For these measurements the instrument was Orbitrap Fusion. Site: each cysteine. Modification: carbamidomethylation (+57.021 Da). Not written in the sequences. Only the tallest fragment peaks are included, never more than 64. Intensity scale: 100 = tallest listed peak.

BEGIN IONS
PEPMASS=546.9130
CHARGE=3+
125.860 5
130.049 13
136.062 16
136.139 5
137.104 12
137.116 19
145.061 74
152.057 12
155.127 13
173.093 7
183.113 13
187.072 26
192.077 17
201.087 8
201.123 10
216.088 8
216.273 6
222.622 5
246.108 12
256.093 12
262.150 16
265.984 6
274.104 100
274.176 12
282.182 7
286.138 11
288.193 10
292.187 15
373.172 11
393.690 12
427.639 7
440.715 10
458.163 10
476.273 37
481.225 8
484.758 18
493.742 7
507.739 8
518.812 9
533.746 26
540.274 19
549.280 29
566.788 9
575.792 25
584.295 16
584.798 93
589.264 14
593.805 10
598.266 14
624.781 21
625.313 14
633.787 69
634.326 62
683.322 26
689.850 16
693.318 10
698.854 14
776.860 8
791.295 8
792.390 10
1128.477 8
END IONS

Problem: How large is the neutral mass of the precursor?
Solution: The neutral mass is 1637.717 Da, from (m/z − 1.00728) × 3.

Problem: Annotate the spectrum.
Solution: 155.127 (y1 +K(+8.01)), 292.187 (y2 +H), 476.273 (y4 +PS), 440.715 (y7²⁺ +AR(+10.01)S(+79.97)), 533.746 (y9²⁺ +GE), 598.266 (y10²⁺ +E), 633.787 (y11²⁺ +A), 683.322 (y12²⁺ +V), 145.061 (b2 +SG), 274.104 (b3 +E), 373.172 (b4 +V), 137.116 (y1-H2O), 274.176 (y2-H2O), 484.758 (y9-H3PO4²⁺), 549.280 (y10-H3PO4²⁺), 589.264 (y10-H2O²⁺), 584.798 (y11-H3PO4²⁺), 624.781 (y11-H2O²⁺), 634.326 (y12-H3PO4²⁺), 698.854 (y13-H3PO4²⁺), 256.093 (b3-H2O), 246.108 (a3), 173.093 (int AE-CO), 187.072 (int GE), 201.087 (int AE), 286.138 (int GEV)

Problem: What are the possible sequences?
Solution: {"SGEVAEGEAR(+10.01)S(+79.97)PSHK(+8.01)": "95%"}

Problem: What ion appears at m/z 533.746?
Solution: The ion y9²⁺ accounts for m/z 533.746: the last 9 residues (GEARSPSHK), charge 2+.